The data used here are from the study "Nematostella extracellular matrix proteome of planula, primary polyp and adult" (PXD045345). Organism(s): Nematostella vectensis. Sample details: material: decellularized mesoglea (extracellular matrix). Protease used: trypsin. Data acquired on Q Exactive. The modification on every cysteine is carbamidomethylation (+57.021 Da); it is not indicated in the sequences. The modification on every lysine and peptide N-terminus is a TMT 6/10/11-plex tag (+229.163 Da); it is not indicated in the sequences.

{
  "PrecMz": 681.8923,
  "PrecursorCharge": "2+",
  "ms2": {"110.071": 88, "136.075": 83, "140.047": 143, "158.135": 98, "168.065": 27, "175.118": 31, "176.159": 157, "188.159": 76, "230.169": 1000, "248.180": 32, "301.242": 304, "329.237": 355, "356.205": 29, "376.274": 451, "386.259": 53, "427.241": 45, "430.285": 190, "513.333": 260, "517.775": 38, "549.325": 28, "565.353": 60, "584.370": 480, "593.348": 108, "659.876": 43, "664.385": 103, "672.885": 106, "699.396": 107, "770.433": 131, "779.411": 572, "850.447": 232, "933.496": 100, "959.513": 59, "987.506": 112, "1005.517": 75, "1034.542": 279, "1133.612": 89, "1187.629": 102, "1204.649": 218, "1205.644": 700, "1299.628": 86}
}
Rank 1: VTYADAHK
Assignment confidence: 99%
Modifications: only the fixed ones
Monoisotopic mass: 1361.7709 Da
Precursor mass error: -0.6 ppm
Share of listed intensity explained: 72%
Protein match: RRM domain-containing protein (NEMVEDRAFT_v1g26678, A7SAJ5)
Residues: 133-140
Protein's organism: Nematostella vectensis
Measured neutral mass: 1361.770 Da
Residues whose order the peaks leave open: none
Fragment ions:
immonium H	110.07
immonium Y	136.08
whole tag	230.17
a1	301.24
b1	329.24
y1	376.27
b2	430.29
y2	513.33
y7^2+	517.78
a3	565.35
y3	584.37
b3	593.35
b4	664.39
p-18^2+	672.89
y4	699.40
y5	770.43
b5	779.41
b6	850.45
y6	933.50
a7	959.51
b7	987.51
y7	1034.54